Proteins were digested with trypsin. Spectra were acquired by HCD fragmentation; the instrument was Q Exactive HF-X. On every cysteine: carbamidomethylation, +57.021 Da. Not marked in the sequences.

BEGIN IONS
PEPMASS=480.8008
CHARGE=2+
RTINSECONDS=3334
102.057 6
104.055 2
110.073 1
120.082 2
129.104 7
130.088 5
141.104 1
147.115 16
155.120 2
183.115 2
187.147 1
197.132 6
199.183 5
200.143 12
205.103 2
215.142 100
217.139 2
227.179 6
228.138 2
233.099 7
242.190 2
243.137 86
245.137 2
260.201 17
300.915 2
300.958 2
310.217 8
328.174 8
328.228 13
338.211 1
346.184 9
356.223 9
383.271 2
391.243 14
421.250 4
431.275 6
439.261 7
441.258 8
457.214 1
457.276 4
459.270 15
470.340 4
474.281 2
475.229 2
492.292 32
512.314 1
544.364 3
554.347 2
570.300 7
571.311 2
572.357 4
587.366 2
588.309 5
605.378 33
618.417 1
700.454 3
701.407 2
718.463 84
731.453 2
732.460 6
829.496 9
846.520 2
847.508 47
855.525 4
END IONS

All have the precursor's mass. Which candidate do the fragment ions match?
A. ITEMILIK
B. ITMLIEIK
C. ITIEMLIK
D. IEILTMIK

D = IEILTMIK. The b and y ions that match come to 6 for A, 7 for B, 6 for C and 9 for D.

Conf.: 99%
Peak annotations:
ion	m/z
Imm-E	102.057
Imm-M	104.055
y(1)-H2O	129.104
y(1)-NH3	130.088
y(1)	147.115
internal-IL-CO	199.183
internal-TM-CO	205.103
a(2)	215.142
internal-MI-CO	217.139
internal-IL	227.179
internal-TM	233.099
y(2)-H2O	242.190
b(2)	243.137
internal-MI	245.137
y(2)	260.201
internal-LTM-H2O	328.174
a(3)	328.228
b(3)-H2O	338.211
internal-LTM	346.184
b(3)	356.223
y(3)	391.243
internal-EILT	457.276
internal-ILTM	459.270
y(4)-H2O	474.281
y(4)	492.292
y(5)-H2O	587.366
y(5)	605.378
y(6)-H2O	700.454
b(6)	701.407
y(6)	718.463
y(7)-H2O	829.496
y(7)	847.508